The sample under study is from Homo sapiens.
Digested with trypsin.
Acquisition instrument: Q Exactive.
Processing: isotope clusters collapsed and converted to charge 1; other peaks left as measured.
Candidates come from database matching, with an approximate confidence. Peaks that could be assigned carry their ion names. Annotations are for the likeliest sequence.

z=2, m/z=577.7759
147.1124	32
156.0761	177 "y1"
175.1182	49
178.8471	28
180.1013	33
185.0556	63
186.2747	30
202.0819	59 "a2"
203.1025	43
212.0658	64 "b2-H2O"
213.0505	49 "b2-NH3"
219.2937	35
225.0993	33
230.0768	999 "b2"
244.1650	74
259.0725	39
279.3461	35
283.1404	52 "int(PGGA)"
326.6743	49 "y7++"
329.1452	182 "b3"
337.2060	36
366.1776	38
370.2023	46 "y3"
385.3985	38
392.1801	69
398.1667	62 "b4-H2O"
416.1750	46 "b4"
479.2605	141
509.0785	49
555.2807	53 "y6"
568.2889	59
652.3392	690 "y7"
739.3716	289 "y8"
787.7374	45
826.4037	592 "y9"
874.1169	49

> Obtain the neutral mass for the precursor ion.
1153.537 Da, which is the difference m/z − 1.00728 multiplied by 2.

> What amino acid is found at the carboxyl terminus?
H = histidine.

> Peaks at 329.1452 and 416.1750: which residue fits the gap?
The two peaks differ by 87.0298; this matches serine (S), residue mass 87.0320.

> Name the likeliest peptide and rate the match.
DNVSSPGGATIH, secure, 99%

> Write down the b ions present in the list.
b2, b3 and b4.

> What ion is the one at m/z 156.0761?
m/z 156.0761 is due to y1, that is, the last residue (H), charge 1+.

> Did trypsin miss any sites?
Missed sites: 0.